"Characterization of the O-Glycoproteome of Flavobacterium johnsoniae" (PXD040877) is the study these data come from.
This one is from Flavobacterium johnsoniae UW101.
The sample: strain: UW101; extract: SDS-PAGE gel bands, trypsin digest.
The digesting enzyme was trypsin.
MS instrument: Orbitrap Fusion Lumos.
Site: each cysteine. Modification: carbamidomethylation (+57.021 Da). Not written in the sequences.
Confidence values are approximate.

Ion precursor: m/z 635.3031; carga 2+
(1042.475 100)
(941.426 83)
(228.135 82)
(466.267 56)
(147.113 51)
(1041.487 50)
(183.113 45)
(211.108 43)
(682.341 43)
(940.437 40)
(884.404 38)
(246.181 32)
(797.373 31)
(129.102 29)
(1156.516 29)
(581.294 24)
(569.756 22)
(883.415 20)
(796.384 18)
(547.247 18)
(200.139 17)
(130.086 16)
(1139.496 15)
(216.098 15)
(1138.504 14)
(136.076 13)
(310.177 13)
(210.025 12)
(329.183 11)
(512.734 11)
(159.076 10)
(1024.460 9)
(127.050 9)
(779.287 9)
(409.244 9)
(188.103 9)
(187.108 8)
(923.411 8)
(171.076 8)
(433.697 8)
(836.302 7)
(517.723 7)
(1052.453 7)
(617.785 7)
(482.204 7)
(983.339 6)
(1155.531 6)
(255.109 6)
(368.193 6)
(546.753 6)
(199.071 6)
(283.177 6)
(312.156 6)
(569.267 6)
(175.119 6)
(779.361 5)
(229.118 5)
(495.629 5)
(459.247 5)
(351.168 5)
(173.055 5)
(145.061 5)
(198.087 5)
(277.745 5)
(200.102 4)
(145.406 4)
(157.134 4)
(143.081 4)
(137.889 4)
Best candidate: LNTGSN(+0.98)TDGYVK
Match confidence: very likely, 95%
PTMs: deamidation on N6
Elemental formula: C53H84N14O22
Precursor error: +2.5 ppm
Explained intensity: 70%
Cleavages seen: 11 of 11
Protein's organism: Flavobacterium johnsoniae
Observed mass: 1268.592 Da
Fragment assignments:
1042.475: y10
941.426: y9
228.135: b2
466.267: y4
147.113: y1
211.108: b2-NH3
682.341: y6
884.404: y8
246.181: y2
797.373: y7
129.102: y1-H2O
1156.516: y11
581.294: y5
569.756: y11-H2O^2+
200.139: a2
130.086: y1-NH3
1139.496: y11-NH3
216.098: int. NT
1138.504: y11-H2O
136.076: imm. Y
329.183: b3
512.734: y10-H2O^2+
159.076: int. TG
1024.460: y10-H2O
127.050: int. GS-H2O
409.244: y3
188.103: int. NT-CO
923.411: y9-H2O
433.697: y8-H2O^2+
368.193: b4-H2O
312.156: b3-NH3
779.361: y7-H2O
173.055: int. DG
145.061: int. GS
198.087: int. NT-H2O